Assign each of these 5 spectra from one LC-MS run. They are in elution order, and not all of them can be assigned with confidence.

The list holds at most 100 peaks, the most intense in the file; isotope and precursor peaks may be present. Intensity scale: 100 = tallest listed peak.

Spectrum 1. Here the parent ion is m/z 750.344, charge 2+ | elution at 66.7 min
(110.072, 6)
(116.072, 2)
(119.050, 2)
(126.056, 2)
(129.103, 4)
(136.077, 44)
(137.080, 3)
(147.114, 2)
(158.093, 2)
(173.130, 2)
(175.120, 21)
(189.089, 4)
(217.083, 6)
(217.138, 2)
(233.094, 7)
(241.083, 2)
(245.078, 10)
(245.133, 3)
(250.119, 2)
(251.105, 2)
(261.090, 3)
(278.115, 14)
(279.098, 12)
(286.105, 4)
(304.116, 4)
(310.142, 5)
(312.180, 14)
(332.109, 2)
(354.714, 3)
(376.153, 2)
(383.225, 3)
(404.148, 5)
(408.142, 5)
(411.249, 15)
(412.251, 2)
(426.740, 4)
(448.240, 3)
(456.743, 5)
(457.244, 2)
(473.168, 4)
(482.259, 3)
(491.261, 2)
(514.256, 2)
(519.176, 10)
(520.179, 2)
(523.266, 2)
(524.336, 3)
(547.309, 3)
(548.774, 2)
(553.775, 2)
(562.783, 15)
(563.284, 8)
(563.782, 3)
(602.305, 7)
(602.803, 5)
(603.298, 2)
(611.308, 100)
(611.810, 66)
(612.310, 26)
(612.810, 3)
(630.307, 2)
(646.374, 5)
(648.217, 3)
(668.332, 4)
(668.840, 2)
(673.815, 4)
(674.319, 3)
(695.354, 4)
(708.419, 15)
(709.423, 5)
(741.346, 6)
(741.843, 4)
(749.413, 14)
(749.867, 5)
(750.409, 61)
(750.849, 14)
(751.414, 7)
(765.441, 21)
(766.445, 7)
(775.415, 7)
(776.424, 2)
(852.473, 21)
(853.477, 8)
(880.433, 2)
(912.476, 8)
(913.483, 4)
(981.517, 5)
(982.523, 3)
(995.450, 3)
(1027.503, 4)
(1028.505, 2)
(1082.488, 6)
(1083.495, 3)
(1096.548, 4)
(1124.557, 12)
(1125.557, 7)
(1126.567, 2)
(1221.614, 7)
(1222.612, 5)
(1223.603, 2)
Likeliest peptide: YNPPDHEVVAMAR via the M+1 peak, probability 0.55; or YN(deam)PPDHEVVAMAR, probability 0.35
Identified fragments (best match): [(175.120, "y1"), (448.240, "y4"), (547.309, "y5"), (646.374, "y6"), (775.415, "y7"), (912.476, "y8"), (456.743, "y8++"), (1027.503, "y9"), (514.256, "y9++"), (1124.557, "y10"), (562.783, "y10++"), (1221.614, "y11"), (611.308, "y11++"), (668.332, "y12++"), (278.115, "b2"), (158.093, "y1-NH3"), (553.775, "y10-H2O++"), (602.305, "y11-H2O++"), (261.090, "b2-NH3"), (250.119, "a2"), (741.346, "precursor-NH3++"), (749.867, "precursor++"), (310.142, "int PPD"), (110.072, "imm H"), (136.077, "imm Y"), (137.080, "imm Y isotope"), (457.244, "y8++ isotope"), (563.284, "y10++ isotope"), (563.782, "y10++ 2nd isotope"), (602.803, "y11-H2O++ isotope"), (611.810, "y11++ isotope"), (612.310, "y11++ 2nd isotope"), (612.810, "y11++ 3rd isotope"), (741.843, "precursor-NH3++ isotope"), (776.424, "y7 isotope"), (913.483, "y8 isotope"), (1028.505, "y9 isotope"), (1125.557, "y10 isotope"), (1126.567, "y10 2nd isotope"), (1222.612, "y11 isotope")]

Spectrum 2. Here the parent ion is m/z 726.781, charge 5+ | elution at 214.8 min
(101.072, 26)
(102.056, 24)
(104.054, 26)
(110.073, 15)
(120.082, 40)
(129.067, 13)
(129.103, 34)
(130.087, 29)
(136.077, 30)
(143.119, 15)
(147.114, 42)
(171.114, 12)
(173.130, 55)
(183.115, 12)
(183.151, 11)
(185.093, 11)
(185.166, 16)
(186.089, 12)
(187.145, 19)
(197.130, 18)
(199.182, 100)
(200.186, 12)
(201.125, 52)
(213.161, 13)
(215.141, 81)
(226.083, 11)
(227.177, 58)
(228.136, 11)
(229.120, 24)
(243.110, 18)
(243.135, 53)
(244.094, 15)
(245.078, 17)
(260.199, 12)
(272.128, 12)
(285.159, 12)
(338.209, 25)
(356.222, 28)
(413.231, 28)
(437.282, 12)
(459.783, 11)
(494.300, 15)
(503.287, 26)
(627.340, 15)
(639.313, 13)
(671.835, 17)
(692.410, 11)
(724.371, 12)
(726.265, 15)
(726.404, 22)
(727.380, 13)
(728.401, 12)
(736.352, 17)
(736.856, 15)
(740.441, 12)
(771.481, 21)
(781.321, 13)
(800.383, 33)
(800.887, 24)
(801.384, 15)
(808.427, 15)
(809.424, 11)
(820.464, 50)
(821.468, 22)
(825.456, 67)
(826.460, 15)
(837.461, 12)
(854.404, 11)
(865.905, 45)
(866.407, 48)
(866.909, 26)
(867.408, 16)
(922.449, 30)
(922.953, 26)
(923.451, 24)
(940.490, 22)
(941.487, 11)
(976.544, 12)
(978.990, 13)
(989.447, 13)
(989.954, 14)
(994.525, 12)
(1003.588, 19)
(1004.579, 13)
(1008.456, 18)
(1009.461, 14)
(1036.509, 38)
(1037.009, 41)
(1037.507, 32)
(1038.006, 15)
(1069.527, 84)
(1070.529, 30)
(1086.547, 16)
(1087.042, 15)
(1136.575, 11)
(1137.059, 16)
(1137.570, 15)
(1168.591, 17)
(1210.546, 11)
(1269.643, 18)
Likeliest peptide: LIGQHLNGLGLNQTVDLLMQESGC(cam)RLEHPSATK, probability 0.90
Modifications: carbamidomethylation on C24 | Chemical formula: C154H257N47O50S2 | Matched intensity: 43% | Protein's organism: Homo sapiens | Order not fixed by the main ion series: G3-G10, L11-Q13, S22-H28, P29-T32
Identified fragments: [(147.114, "y1"), (503.287, "y5"), (671.835, "y12++"), (736.352, "y13++"), (800.383, "y14++"), (865.905, "y15++"), (922.449, "y16++"), (978.990, "y17++"), (1036.509, "y18++"), (724.371, "y19+++"), (1136.575, "y20++"), (227.177, "b2"), (1003.588, "b10"), (837.461, "b16++"), (129.103, "y1-H2O"), (130.087, "y1-NH3"), (243.135, "y5-H2O++"), (199.182, "a2"), (228.136, "int GLG"), (285.159, "int LNG"), (101.072, "imm Q"), (102.056, "imm E"), (104.054, "imm M"), (110.073, "imm H"), (200.186, "a2 isotope"), (736.856, "y13++ isotope"), (800.887, "y14++ isotope"), (801.384, "y14++ 2nd isotope"), (866.407, "y15++ isotope"), (866.909, "y15++ 2nd isotope"), (867.408, "y15++ 3rd isotope"), (922.953, "y16++ isotope"), (923.451, "y16++ 2nd isotope"), (1037.009, "y18++ isotope"), (1037.507, "y18++ 2nd isotope"), (1038.006, "y18++ 3rd isotope")]

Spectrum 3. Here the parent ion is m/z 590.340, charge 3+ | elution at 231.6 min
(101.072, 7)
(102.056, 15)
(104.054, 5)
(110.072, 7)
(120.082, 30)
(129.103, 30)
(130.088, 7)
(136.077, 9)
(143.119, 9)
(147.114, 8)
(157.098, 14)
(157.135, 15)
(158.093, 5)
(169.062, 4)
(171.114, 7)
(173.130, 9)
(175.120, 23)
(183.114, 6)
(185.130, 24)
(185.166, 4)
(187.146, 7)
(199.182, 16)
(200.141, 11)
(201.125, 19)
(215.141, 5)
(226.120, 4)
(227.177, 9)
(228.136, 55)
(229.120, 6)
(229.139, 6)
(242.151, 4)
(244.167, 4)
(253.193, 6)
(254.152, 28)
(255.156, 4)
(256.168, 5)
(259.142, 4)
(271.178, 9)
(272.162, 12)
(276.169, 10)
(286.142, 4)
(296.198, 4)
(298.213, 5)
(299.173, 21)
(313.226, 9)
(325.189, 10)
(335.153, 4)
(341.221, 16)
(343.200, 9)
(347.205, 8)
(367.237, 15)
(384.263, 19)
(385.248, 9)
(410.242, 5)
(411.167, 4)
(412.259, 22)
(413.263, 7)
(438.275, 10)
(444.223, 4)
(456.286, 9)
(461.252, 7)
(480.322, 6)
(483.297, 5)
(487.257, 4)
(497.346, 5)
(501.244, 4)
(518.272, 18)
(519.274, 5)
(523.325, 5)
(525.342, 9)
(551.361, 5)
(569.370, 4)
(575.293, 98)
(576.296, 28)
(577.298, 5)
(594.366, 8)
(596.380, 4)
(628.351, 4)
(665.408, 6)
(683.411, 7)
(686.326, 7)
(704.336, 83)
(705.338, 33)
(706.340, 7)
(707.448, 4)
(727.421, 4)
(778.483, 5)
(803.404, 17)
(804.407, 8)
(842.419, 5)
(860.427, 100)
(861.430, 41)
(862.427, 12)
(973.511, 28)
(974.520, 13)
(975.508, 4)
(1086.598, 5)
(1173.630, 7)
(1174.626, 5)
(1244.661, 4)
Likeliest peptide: GGILAIASLIGVEGGNATR, probability 0.99
Modifications: none | Chemical formula: C76H133N23O25 | Matched intensity: 80% | Protein's organism: Homo sapiens | Order not fixed by the main ion series: G1-I3
Identified fragments: [(175.120, "y1"), (276.169, "y2"), (347.205, "y3"), (461.252, "y4"), (518.272, "y5"), (575.293, "y6"), (704.336, "y7"), (803.404, "y8"), (860.427, "y9"), (973.511, "y10"), (487.257, "y10++"), (1086.598, "y11"), (1173.630, "y12"), (1244.661, "y13"), (228.136, "b3"), (341.221, "b4"), (412.259, "b5"), (525.342, "b6"), (596.380, "b7"), (683.411, "b8"), (158.093, "y1-NH3"), (259.142, "y2-NH3"), (444.223, "y4-NH3"), (501.244, "y5-NH3"), (686.326, "y7-H2O"), (842.419, "y9-H2O"), (665.408, "b8-H2O"), (778.483, "b9-H2O"), (200.141, "a3"), (313.226, "a4"), (384.263, "a5"), (497.346, "a6"), (129.103, "int GV-CO"), (143.119, "int GI-CO"), (157.098, "int GV"), (157.135, "int LA-CO"), (171.114, "int GI"), (173.130, "int SL-CO"), (183.114, "int SL-H2O"), (185.130, "int LA"), (199.182, "int IL-CO"), (201.125, "int SL"), (227.177, "int IL"), (229.120, "int VE"), (254.152, "int IAS-H2O"), (256.168, "int AIA"), (272.162, "int IAS"), (286.142, "int GVE"), (298.213, "int ILA"), (343.200, "int AIAS"), (385.248, "int IASL"), (102.056, "imm E"), (229.139, "b3 isotope"), (255.156, "int IAS-H2O isotope"), (413.263, "b5 isotope"), (519.274, "y5 isotope"), (576.296, "y6 isotope"), (577.298, "y6 2nd isotope"), (705.338, "y7 isotope"), (706.340, "y7 2nd isotope"), (804.407, "y8 isotope"), (861.430, "y9 isotope"), (862.427, "y9 2nd isotope"), (974.520, "y10 isotope"), (1174.626, "y12 isotope")]

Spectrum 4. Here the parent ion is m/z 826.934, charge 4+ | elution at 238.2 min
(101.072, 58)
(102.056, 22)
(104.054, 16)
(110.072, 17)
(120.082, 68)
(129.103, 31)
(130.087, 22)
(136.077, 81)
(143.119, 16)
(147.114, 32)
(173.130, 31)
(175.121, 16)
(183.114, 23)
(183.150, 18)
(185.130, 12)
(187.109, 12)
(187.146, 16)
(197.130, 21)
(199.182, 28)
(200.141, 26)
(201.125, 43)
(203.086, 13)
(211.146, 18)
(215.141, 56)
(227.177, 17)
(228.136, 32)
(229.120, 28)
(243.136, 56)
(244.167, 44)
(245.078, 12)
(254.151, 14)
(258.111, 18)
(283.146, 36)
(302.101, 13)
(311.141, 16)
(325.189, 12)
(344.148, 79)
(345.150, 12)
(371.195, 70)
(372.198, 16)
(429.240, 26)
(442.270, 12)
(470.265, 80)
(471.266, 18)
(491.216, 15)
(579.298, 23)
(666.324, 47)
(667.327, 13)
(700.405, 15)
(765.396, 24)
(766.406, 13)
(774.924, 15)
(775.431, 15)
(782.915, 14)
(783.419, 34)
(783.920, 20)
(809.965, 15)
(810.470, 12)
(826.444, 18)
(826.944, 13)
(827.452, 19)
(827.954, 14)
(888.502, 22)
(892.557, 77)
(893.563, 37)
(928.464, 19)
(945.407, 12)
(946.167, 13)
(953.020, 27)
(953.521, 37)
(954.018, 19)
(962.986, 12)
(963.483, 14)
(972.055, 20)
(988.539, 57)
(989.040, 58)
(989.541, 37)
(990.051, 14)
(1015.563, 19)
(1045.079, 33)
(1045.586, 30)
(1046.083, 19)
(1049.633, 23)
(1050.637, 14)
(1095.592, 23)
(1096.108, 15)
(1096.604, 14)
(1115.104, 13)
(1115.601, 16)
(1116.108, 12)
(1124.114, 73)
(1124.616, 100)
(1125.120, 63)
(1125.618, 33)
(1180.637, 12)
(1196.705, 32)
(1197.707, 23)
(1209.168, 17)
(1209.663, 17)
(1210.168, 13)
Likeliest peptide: LEQVSSDEGIGTLAENLLEALREHPDVNKK, probability 0.90
Modifications: none | Chemical formula: C141H234N40O51 | Matched intensity: 46% | Protein's organism: Homo sapiens | Order not fixed by the main ion series: L1-E2, S5-E8, G9-I10, G11-T12, N16-H24, P25-K29
Identified fragments: [(147.114, "y1"), (700.405, "y6"), (888.502, "y15++"), (953.020, "y16++"), (988.539, "y17++"), (1045.079, "y18++"), (1124.114, "y20++"), (1209.168, "y22++"), (766.406, "y28++++"), (243.136, "b2"), (371.195, "b3"), (470.265, "b4"), (129.103, "y1-H2O"), (130.087, "y1-NH3"), (1115.104, "y20-H2O++"), (215.141, "a2"), (442.270, "a4"), (228.136, "int GIG"), (302.101, "int DEG"), (101.072, "imm Q"), (102.056, "imm E"), (110.072, "imm H"), (372.198, "b3 isotope"), (471.266, "b4 isotope"), (953.521, "y16++ isotope"), (954.018, "y16++ 2nd isotope"), (989.040, "y17++ isotope"), (989.541, "y17++ 2nd isotope"), (990.051, "y17++ 3rd isotope"), (1045.586, "y18++ isotope"), (1046.083, "y18++ 2nd isotope"), (1115.601, "y20-H2O++ isotope"), (1116.108, "y20-H2O++ 2nd isotope"), (1124.616, "y20++ isotope"), (1125.120, "y20++ 2nd isotope"), (1125.618, "y20++ 3rd isotope"), (1209.663, "y22++ isotope"), (1210.168, "y22++ 2nd isotope")]

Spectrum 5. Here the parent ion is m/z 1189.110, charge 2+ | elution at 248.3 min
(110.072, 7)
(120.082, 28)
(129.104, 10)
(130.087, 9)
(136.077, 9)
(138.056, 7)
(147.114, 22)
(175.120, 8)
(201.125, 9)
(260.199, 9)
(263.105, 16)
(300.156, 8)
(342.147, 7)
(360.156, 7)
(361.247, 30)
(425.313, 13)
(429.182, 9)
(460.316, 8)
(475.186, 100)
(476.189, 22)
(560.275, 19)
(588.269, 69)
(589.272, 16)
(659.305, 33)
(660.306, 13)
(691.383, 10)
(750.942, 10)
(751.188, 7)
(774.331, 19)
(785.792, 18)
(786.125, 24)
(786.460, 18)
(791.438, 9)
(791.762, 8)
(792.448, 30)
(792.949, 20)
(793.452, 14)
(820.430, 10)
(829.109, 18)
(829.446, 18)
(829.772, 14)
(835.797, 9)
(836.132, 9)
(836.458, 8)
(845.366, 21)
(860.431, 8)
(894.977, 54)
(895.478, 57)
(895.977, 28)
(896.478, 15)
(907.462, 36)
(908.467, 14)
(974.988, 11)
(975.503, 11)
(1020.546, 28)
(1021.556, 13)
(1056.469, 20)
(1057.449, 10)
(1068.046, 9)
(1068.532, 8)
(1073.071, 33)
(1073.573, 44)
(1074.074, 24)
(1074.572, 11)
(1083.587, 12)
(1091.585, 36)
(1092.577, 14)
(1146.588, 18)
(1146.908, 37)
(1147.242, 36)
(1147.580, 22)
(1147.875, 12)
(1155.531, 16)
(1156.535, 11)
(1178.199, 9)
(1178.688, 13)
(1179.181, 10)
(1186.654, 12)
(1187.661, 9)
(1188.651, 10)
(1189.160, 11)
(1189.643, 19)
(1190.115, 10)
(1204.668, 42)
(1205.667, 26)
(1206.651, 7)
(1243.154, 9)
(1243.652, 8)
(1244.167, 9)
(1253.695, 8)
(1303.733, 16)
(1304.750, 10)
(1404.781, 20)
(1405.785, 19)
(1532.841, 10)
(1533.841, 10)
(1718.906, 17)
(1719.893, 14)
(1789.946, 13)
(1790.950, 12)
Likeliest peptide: (pyro)-QTFDLADAQTVLALSEC(cam)AVTLK, probability 0.99
Modifications: cyclisation to pyroglutamate on the N-terminus and carbamidomethylation on C17 | Chemical formula: C104H169N25O36S | Matched intensity: 50% | Protein's organism: Homo sapiens | Order not fixed by the main ion series: Q1-F3, C17-A18
Identified fragments: [(147.114, "y1"), (260.199, "y2"), (361.247, "y3"), (460.316, "y4"), (691.383, "y6"), (820.430, "y7"), (907.462, "y8"), (1020.546, "y9"), (1091.585, "y10"), (1204.668, "y11"), (1303.733, "y12"), (1404.781, "y13"), (1532.841, "y14"), (1718.906, "y16"), (1789.946, "y17"), (360.156, "b3"), (475.186, "b4"), (588.269, "b5"), (659.305, "b6"), (774.331, "b7"), (845.366, "b8"), (129.104, "y1-H2O"), (130.087, "y1-NH3"), (1186.654, "y11-H2O"), (342.147, "b3-H2O"), (1056.469, "b10-H2O"), (1057.449, "b10-NH3"), (1155.531, "b11-H2O"), (560.275, "a5"), (201.125, "int TV"), (263.105, "int FD"), (300.156, "int DLA"), (120.082, "imm F"), (476.189, "b4 isotope"), (589.272, "b5 isotope"), (660.306, "b6 isotope"), (908.467, "y8 isotope"), (1021.556, "y9 isotope"), (1156.535, "b11-H2O isotope"), (1187.661, "y11-H2O isotope"), (1205.667, "y11 isotope"), (1405.785, "y13 isotope"), (1533.841, "y14 isotope"), (1790.950, "y17 isotope")]

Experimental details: Source organism: Homo sapiens. The protease used was trypsin. Fragmentation was done with HCD.